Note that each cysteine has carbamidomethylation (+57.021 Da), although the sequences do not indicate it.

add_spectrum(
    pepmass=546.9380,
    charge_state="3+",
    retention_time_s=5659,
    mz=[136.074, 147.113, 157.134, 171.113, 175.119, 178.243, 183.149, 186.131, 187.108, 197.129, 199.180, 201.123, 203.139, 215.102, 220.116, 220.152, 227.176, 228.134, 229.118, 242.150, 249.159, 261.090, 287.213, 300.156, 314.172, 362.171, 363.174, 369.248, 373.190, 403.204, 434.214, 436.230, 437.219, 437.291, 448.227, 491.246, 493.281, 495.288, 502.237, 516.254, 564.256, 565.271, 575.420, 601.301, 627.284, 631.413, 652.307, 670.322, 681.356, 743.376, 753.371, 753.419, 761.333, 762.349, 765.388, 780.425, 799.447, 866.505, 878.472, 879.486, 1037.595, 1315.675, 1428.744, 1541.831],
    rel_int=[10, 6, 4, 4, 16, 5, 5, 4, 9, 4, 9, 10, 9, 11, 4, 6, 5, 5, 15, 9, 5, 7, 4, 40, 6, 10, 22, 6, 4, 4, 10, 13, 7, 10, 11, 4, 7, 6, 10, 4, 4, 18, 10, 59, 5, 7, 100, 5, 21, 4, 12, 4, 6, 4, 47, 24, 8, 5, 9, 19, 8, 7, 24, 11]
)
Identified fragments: 175.119 is y1, 436.230 is y3, 565.271 is y4, 652.307 is y5, 765.388 is y6, 878.472 is y7, 242.150 is b2, 373.190 is b3, 502.237 is b4, 601.301 is b5, 761.333 is b6
Putative peptide: LQMEVCLLSENFR
Estimated confidence: 99%
Modifications: only the fixed ones | Error: +1.0 ppm | Intensity explained: 38% | Bond coverage: 10 of 12

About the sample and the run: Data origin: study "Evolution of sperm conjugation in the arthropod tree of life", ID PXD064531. Sample conditions: organism: Cuerna striata; material: spermatostyles (pooled from several males); extract: SDS-PAGE gel slice, in-gel tryptic digest; fraction: gel slice 2. Protease for the digest: trypsin. Instrument | Orbitrap Fusion Lumos.